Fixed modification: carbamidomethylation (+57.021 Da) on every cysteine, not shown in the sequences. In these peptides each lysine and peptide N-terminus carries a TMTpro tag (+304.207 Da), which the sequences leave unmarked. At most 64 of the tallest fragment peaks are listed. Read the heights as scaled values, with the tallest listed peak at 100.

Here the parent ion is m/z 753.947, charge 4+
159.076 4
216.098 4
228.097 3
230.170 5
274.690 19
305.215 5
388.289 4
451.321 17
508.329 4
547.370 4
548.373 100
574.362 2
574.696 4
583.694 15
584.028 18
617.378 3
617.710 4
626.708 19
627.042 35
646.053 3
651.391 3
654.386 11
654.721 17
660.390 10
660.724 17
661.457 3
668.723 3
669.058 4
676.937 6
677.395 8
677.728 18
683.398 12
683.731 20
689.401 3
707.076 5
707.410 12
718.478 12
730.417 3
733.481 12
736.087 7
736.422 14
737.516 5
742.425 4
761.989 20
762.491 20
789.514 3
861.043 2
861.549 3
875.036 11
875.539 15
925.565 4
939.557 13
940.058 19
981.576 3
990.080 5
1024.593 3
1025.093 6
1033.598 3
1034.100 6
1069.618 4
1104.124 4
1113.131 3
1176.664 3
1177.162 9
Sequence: KPRPPPALGPEETSASAGLPK
Estimated probability: 99%
Modified residues: only the fixed ones
Molecular formula: C117[13C]21H229N29[15N]6O38
Calculated monoisotopic mass: 3011.7589 Da
Matched intensity: 69%
Bonds covered: 13 of 20
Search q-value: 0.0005
Precursor neutral mass: 3011.759 Da
Stretches of unproven order: P2-A7, P10-E11, A15-S16
What each peak is: 451.321 (y1), 548.373 (y2), 274.690 (y2^2+), 661.457 (y3), 718.478 (y4), 789.514 (y5), 737.516 (b1), 676.937 (b7^2+), 733.481 (b8^2+), 761.989 (b9^2+), 508.329 (b9^3+), 875.036 (b11^2+), 583.694 (b11^3+), 939.557 (b12^2+), 626.708 (b12^3+), 990.080 (b13^2+), 660.390 (b13^3+), 1033.598 (b14^2+), 689.401 (b14^3+), 1176.664 (b18^2+), 981.576 (b13-NH3^2+), 1024.593 (b14-H2O^2+), 1025.093 (b14-NH3^2+), 1104.124 (b16-NH3^2+), 159.076 (internal SA), 216.098 (internal SAG), 305.215 (whole tag), 584.028 (b11^3+ isotope), 627.042 (b12^3+ isotope), 660.724 (b13^3+ isotope), 762.491 (b9^2+ isotope), 875.539 (b11^2+ isotope), 940.058 (b12^2+ isotope), 1034.100 (b14^2+ isotope)

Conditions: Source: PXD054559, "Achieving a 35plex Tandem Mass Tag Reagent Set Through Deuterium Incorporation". Taxon: Homo sapiens. Cleaved with trypsin. Fragmentation: HCD.